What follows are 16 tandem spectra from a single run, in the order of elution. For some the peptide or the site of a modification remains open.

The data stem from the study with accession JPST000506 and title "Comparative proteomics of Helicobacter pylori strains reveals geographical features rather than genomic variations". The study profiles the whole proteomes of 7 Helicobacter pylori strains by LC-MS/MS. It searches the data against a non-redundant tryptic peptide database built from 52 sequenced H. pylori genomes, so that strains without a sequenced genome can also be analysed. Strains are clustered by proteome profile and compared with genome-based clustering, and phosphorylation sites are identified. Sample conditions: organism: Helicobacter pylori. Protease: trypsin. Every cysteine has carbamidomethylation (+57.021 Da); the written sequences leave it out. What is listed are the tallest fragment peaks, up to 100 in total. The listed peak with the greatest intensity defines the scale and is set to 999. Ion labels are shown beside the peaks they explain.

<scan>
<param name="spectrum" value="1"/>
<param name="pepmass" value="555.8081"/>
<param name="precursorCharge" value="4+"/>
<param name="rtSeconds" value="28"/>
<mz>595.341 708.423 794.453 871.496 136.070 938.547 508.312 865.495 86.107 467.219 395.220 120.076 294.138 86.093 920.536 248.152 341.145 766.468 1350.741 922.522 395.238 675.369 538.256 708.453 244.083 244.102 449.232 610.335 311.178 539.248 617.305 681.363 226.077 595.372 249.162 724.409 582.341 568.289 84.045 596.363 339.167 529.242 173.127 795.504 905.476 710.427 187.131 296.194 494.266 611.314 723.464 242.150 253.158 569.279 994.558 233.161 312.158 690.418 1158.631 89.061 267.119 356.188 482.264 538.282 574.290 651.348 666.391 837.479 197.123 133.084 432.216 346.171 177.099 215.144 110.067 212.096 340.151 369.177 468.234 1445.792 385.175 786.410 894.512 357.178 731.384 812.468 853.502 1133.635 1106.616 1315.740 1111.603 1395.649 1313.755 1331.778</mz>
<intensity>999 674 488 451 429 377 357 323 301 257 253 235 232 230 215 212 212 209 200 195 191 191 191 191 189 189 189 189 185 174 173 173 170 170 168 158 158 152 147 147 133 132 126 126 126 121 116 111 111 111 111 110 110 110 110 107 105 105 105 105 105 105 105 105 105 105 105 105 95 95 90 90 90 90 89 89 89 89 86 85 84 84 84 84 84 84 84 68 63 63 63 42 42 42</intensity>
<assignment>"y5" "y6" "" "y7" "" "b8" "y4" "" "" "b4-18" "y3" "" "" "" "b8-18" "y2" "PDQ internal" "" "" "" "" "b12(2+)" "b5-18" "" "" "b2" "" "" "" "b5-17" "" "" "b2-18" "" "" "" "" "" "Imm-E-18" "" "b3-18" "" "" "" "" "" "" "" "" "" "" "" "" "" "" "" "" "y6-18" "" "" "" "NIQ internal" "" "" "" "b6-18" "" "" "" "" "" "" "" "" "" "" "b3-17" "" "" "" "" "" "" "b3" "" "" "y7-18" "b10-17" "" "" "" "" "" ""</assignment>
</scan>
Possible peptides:
  ENIQALLRPDQAYLSLFTK	confident, 99%

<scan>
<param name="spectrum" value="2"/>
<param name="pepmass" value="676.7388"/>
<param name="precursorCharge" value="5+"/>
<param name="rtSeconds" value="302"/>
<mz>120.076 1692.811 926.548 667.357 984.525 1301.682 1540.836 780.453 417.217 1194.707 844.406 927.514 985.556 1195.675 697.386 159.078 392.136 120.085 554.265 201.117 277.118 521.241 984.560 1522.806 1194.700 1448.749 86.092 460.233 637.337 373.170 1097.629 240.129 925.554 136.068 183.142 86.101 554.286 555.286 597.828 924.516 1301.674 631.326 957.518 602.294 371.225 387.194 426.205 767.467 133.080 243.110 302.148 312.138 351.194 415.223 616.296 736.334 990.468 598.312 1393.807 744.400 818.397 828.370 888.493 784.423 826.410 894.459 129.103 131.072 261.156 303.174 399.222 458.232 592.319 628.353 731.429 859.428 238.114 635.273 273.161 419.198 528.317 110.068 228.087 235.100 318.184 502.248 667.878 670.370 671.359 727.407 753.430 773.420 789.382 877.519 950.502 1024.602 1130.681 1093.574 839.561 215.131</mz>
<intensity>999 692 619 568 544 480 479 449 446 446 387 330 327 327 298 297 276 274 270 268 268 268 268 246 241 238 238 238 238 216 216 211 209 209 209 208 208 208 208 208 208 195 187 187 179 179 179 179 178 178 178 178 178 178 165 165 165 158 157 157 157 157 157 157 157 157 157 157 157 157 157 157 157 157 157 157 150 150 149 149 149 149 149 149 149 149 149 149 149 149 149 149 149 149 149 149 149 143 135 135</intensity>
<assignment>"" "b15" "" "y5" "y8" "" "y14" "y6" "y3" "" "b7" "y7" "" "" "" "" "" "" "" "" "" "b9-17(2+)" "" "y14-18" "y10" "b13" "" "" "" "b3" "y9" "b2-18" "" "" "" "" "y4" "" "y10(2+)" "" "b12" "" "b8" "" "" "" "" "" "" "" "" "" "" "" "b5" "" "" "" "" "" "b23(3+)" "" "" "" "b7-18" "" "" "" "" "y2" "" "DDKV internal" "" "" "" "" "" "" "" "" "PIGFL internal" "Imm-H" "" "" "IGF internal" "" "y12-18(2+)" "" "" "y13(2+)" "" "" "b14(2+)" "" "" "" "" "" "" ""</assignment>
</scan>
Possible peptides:
  KEDDKVEITSGVFEDFSTGTPIGFLIHNQR	confident, 99%

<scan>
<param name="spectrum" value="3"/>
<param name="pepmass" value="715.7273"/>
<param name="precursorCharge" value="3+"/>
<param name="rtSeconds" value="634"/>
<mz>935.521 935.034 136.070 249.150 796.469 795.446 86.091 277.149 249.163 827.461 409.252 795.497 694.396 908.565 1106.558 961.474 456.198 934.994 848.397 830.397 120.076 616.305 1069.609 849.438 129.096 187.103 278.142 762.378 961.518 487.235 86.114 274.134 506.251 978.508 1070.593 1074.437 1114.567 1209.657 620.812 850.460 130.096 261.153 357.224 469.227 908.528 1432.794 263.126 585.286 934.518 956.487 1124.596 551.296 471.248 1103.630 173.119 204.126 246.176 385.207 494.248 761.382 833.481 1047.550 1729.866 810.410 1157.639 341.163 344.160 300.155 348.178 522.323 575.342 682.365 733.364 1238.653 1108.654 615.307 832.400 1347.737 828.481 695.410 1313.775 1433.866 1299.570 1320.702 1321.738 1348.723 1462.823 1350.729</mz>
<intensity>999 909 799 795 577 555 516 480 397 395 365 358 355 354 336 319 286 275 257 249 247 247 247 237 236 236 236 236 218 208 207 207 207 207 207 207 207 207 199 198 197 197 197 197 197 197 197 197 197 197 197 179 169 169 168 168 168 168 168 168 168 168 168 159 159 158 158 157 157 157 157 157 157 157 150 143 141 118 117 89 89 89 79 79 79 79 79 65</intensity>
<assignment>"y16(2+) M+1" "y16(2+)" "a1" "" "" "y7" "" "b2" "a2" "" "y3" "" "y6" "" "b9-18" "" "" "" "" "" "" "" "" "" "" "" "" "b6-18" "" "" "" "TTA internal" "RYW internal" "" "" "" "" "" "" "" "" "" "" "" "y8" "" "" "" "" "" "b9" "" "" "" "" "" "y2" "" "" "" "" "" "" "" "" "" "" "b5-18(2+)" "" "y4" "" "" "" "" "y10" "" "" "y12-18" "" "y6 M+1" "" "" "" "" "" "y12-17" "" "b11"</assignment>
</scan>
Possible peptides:
  YLPSRYWASILTTALYVK	confident, 99%

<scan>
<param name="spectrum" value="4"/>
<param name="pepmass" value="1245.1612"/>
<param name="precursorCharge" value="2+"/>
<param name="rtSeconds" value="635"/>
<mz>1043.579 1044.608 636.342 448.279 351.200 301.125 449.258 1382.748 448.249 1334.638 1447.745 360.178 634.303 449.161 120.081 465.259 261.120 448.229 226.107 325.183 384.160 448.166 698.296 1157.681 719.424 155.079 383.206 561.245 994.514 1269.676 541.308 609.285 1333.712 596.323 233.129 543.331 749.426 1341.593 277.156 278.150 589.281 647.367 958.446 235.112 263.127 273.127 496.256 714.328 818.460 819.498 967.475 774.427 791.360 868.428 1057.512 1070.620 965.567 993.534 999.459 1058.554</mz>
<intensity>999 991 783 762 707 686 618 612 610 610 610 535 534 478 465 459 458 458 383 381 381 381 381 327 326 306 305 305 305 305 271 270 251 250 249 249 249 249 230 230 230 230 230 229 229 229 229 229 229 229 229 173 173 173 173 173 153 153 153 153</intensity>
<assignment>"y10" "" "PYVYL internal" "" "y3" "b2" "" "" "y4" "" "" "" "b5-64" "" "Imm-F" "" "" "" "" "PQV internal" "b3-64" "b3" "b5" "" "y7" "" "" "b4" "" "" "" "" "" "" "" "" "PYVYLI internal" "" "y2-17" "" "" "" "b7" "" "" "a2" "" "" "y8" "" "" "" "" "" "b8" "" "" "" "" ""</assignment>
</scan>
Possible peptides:
  NWM[+15.9949]IHPYVYLIPQVGTLPGFK	confident, 99%

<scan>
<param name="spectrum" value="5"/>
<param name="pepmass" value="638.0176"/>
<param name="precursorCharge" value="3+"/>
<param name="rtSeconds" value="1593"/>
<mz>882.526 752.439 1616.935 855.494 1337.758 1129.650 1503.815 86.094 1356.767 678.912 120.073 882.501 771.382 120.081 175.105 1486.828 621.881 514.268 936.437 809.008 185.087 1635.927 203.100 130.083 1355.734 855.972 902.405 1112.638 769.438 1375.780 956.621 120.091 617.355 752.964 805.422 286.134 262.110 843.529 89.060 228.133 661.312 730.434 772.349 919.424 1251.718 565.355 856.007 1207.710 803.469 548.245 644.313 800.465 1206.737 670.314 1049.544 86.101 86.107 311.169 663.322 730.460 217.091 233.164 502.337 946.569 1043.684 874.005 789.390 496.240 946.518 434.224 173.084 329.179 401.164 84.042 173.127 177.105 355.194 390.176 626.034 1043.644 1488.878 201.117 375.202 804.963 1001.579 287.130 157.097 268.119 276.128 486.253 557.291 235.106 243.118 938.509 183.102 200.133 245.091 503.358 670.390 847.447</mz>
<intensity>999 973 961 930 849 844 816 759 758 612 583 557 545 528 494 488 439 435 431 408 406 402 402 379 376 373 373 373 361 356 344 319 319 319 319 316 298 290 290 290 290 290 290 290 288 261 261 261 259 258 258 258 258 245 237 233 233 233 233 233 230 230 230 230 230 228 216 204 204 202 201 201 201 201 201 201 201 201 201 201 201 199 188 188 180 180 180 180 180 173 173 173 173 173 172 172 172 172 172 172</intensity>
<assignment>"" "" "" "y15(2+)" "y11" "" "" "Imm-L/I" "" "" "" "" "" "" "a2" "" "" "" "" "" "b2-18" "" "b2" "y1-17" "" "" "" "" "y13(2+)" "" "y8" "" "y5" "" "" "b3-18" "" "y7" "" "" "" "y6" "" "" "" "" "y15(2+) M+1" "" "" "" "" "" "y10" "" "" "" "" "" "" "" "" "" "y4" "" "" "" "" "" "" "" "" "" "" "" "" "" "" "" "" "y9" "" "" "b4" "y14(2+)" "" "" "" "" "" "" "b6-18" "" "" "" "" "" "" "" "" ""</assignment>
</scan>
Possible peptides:
  TTTASLMYSLLLDLNKK	confident, 99%

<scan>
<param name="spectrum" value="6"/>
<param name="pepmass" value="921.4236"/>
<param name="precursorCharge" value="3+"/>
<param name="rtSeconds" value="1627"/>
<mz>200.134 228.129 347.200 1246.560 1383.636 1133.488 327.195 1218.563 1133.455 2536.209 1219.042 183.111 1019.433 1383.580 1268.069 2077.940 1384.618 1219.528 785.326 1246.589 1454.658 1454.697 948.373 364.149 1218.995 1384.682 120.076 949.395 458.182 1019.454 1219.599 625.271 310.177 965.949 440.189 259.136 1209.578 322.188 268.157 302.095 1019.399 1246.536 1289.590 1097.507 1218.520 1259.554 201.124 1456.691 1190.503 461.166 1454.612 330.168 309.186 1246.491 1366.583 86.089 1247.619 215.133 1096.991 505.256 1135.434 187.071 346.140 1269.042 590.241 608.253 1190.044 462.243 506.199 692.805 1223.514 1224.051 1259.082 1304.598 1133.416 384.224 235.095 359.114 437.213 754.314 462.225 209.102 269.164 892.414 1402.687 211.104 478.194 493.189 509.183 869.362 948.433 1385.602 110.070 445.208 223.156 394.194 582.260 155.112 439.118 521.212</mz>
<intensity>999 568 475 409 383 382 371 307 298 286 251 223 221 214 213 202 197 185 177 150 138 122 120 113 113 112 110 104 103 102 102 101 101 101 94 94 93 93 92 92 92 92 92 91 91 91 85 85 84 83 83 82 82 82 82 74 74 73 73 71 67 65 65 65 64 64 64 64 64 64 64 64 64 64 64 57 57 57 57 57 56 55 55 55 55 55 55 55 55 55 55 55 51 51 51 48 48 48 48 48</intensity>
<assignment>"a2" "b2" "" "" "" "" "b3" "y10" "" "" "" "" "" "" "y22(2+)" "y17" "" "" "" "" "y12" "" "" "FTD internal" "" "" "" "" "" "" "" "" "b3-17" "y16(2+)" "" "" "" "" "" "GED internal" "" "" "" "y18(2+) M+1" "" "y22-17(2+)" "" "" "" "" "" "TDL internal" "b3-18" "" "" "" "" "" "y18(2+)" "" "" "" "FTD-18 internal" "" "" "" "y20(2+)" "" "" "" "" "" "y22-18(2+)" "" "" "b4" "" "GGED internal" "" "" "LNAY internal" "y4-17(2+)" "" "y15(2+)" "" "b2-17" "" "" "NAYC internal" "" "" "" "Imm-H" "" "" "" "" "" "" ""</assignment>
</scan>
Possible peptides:
  NLVGGEDFFTDLVHLNAYCYDATK	probable, 90%

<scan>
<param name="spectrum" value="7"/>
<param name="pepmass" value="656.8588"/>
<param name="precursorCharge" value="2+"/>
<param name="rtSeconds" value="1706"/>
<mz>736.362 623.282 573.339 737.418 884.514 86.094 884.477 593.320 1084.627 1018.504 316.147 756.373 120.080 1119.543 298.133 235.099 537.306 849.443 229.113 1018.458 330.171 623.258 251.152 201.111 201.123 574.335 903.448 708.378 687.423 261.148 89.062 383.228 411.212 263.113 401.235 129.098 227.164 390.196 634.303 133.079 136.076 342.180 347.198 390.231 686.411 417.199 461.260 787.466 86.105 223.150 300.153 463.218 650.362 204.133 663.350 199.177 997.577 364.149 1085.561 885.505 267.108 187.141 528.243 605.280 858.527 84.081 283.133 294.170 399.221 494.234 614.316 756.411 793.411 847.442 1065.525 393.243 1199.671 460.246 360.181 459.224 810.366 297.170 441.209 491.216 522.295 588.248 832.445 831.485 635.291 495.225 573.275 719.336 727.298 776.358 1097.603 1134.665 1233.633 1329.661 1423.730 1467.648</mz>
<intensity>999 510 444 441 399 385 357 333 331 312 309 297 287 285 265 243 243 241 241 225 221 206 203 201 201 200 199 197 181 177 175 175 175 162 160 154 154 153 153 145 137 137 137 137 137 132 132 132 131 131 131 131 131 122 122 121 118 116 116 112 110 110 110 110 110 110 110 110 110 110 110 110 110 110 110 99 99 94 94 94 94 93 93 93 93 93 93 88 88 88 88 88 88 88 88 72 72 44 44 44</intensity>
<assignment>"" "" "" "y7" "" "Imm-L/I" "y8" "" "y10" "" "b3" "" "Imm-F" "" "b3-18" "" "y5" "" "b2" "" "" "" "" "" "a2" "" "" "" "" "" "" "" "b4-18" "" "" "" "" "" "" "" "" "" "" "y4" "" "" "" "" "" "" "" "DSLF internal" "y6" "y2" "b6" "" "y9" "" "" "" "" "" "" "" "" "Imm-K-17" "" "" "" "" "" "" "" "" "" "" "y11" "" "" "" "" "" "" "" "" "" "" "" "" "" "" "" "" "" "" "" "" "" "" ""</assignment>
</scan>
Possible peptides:
  LDSLFSLFSVGK	possible, 55%
  IDSLFSLFSVGK	possible, 40%
Leucine and isoleucine cannot be told apart here.

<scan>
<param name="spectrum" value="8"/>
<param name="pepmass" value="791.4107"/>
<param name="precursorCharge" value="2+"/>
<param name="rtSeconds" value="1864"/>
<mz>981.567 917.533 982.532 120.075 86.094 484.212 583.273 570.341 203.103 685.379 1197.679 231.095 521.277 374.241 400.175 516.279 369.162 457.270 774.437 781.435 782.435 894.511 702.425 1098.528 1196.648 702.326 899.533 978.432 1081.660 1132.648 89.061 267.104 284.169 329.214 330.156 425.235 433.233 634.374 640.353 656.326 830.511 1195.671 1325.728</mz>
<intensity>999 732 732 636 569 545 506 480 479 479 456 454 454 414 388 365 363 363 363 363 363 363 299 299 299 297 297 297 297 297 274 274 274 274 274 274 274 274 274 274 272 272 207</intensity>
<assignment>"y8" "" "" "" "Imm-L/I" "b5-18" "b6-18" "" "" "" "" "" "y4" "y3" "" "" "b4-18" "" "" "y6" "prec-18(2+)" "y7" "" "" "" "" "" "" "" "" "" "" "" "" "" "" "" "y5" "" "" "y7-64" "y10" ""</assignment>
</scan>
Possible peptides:
  GVTEDVSLFIM[+15.9949]NLK	confident, 99%

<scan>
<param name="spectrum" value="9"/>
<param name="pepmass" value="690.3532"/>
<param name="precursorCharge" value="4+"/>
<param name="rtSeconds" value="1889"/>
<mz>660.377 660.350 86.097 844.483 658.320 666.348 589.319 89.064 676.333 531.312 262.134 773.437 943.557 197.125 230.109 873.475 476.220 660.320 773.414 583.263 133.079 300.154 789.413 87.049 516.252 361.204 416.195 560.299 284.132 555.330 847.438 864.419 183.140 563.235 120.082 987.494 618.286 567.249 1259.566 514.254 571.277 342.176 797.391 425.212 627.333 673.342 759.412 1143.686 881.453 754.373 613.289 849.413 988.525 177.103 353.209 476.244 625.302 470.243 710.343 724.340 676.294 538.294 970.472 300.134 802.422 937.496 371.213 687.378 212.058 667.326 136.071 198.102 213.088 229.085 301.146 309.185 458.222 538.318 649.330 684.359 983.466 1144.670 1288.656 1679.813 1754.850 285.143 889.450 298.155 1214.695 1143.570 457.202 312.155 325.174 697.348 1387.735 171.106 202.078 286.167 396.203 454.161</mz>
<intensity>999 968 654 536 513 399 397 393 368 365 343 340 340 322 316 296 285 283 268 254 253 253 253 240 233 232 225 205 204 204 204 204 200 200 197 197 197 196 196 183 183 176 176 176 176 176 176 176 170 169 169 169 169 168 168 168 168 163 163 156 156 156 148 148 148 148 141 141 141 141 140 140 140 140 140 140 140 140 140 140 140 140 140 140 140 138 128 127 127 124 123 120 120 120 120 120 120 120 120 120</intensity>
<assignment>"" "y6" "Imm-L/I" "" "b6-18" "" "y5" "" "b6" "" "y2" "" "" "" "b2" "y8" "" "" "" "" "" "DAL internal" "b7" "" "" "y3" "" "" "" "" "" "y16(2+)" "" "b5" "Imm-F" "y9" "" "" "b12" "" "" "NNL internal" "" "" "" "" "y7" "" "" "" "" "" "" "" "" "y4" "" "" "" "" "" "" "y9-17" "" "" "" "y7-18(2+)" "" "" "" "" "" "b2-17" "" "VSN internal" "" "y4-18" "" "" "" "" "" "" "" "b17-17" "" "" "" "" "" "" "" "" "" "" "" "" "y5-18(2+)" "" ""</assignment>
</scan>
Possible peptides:
  TQFDALIGNANNLVSNVNNVALDVDK	confident, 99%

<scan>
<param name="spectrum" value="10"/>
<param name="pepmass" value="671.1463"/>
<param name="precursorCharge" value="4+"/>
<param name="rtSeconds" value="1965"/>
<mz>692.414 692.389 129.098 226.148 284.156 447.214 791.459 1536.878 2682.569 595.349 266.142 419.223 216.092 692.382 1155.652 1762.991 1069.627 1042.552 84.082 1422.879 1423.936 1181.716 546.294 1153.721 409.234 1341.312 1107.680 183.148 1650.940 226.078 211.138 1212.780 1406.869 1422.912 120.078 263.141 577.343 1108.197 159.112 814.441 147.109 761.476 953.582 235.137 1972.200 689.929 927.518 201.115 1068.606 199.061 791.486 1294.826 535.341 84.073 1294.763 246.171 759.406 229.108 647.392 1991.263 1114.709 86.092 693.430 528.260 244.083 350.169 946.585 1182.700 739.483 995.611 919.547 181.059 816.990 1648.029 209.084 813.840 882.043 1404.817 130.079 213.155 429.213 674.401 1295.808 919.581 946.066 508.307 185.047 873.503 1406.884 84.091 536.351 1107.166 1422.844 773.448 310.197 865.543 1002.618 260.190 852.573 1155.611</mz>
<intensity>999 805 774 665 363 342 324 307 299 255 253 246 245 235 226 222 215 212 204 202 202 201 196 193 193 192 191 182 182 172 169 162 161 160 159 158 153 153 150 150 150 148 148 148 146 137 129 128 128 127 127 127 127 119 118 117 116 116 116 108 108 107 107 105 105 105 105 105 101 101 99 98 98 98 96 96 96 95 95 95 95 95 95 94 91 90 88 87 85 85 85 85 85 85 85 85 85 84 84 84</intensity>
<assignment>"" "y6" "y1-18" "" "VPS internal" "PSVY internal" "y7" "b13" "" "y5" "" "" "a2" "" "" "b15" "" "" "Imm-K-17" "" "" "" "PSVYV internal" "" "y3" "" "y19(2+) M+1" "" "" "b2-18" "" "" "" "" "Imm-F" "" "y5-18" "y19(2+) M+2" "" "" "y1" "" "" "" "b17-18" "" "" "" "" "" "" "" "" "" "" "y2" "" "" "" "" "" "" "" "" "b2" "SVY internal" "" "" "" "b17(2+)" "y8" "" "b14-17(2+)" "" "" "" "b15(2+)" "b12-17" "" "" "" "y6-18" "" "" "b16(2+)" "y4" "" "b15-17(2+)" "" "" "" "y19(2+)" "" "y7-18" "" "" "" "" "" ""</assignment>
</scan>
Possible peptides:
  NEPKPLVFNIIRDIIKVPSVYVK	probable, 90%

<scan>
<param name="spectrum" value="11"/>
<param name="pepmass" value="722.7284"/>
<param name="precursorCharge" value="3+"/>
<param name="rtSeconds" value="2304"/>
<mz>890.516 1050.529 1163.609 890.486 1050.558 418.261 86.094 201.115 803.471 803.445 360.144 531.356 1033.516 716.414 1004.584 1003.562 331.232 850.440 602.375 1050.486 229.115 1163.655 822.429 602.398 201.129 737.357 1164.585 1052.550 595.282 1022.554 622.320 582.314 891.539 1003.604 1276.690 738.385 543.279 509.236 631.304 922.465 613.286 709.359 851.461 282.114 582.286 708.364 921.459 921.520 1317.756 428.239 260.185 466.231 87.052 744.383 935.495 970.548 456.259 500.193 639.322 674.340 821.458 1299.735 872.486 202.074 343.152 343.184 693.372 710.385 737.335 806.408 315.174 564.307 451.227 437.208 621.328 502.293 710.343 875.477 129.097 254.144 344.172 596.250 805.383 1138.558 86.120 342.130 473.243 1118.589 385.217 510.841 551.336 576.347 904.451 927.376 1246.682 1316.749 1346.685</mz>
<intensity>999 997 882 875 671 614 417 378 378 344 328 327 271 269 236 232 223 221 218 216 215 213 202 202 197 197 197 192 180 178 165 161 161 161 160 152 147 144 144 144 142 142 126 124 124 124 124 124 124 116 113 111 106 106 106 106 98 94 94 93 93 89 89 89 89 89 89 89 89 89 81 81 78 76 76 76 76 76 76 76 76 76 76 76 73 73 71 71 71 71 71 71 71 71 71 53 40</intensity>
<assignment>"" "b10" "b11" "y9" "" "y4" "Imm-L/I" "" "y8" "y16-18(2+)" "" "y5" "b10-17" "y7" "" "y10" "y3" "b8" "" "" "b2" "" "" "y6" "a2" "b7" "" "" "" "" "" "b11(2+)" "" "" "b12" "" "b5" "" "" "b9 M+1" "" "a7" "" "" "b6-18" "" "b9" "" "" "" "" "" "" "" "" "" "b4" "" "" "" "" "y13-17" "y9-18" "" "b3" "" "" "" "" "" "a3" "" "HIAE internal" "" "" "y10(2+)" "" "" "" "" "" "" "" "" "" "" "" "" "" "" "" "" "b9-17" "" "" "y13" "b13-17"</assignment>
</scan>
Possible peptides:
  DLNLSGHIAEILSSNAISALK	confident, 99%

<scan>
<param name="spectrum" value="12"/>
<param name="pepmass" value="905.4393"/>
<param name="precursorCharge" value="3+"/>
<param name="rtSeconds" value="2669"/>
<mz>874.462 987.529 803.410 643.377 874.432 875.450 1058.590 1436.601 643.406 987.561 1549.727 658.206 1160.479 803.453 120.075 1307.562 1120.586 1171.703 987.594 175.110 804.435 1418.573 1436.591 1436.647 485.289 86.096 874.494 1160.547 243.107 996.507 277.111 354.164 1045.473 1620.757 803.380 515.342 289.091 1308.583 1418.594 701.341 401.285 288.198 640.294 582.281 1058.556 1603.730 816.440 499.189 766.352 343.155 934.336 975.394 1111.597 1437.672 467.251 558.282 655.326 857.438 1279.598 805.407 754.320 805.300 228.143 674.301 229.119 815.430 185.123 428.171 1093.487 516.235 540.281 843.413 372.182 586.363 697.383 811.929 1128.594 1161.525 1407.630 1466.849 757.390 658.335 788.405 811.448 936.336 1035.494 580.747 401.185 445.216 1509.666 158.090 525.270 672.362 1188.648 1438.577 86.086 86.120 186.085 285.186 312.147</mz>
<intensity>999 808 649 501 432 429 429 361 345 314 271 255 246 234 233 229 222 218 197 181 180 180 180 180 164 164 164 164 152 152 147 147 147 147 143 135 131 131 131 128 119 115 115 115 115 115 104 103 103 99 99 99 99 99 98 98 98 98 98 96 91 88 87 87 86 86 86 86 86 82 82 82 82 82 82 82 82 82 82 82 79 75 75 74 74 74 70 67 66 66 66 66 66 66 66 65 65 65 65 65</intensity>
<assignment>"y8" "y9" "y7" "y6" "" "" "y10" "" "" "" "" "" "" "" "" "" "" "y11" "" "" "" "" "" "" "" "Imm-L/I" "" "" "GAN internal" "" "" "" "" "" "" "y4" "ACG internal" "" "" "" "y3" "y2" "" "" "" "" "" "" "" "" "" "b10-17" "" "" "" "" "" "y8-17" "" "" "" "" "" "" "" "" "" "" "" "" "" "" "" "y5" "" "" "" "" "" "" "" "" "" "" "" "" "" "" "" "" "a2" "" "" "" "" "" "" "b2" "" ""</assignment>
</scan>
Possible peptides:
  NASILSMGMSCDFELAIACGANLLR	probable, 90%

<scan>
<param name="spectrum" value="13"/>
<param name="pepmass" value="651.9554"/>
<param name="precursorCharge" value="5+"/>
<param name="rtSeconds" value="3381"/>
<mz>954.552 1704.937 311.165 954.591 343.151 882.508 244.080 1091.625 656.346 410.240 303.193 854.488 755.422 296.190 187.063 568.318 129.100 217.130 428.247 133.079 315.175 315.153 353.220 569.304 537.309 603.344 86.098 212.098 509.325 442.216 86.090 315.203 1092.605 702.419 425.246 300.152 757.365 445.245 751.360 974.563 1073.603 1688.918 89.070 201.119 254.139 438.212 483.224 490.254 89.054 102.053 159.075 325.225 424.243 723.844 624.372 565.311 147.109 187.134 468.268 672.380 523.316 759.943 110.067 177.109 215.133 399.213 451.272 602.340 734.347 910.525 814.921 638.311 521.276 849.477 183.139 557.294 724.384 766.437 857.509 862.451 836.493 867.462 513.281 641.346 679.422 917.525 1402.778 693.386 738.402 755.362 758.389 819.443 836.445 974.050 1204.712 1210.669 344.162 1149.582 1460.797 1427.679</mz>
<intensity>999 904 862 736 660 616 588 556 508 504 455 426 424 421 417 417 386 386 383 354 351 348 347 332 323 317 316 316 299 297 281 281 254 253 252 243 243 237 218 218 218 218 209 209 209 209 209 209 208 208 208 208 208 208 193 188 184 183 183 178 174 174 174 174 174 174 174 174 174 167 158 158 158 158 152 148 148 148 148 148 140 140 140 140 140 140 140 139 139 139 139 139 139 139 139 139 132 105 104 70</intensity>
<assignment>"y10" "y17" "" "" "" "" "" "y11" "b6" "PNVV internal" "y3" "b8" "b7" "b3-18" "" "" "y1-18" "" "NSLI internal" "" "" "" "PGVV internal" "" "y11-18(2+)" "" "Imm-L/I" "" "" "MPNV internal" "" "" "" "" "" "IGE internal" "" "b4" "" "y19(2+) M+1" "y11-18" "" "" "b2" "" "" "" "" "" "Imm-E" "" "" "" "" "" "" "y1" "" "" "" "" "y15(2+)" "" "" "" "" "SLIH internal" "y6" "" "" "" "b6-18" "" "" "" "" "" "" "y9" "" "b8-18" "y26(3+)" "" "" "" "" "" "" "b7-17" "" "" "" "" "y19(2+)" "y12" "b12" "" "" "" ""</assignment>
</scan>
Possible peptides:
  VTIMPNVVIGEGVEIGENSLIHPGVVIADGVK	confident, 99%

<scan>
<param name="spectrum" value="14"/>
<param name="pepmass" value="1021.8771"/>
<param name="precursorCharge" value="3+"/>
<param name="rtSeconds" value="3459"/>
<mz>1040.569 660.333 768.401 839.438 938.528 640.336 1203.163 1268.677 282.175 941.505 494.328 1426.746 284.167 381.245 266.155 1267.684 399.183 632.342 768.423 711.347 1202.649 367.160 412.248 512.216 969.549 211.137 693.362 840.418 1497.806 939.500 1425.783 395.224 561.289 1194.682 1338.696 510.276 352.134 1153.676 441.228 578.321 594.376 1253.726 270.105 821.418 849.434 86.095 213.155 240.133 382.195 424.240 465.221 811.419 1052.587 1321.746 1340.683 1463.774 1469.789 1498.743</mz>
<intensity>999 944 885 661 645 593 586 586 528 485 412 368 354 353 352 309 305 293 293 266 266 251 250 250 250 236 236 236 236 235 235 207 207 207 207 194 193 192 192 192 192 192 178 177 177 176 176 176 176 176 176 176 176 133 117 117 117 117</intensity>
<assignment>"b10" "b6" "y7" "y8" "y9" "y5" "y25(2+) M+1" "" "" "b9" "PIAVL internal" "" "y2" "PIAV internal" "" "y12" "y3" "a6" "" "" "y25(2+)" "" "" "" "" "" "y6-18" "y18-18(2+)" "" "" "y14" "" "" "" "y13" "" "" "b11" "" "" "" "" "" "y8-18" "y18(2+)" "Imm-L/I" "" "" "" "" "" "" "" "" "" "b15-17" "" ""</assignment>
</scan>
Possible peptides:
  APYTNLPIAVLVNGGSASASEIVAGALQDHK	probable, 90%

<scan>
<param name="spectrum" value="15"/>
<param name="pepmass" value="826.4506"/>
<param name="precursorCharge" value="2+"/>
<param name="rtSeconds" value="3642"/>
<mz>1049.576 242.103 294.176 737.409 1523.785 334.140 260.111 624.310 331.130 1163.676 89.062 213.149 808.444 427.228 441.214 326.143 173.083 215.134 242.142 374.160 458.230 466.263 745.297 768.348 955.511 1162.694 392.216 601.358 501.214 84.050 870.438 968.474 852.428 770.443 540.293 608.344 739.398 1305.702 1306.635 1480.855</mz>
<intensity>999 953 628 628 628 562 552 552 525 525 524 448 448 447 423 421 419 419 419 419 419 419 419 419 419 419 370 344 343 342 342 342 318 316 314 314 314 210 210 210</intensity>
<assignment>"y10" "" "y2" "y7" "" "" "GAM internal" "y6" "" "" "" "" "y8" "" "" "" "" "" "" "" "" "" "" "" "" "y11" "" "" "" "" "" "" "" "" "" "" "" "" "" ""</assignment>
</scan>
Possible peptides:
  TASMVLQLALGAMAFK	probable, 90%

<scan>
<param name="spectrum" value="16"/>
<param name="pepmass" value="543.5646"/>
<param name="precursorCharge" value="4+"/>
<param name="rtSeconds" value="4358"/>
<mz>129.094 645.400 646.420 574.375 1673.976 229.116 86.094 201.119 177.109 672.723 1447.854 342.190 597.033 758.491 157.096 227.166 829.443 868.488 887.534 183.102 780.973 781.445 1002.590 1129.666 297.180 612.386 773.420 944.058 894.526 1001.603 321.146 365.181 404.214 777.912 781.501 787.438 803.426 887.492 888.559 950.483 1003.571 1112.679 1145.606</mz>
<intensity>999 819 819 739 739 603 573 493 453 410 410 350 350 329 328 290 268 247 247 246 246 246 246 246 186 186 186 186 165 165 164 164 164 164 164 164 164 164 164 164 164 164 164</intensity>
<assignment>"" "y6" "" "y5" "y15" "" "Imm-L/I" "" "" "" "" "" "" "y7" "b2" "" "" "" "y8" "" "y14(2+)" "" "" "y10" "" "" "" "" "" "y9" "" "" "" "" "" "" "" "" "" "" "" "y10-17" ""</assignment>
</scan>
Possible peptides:
  GVLDLLNFGLKNELASLAKR	probable, 90%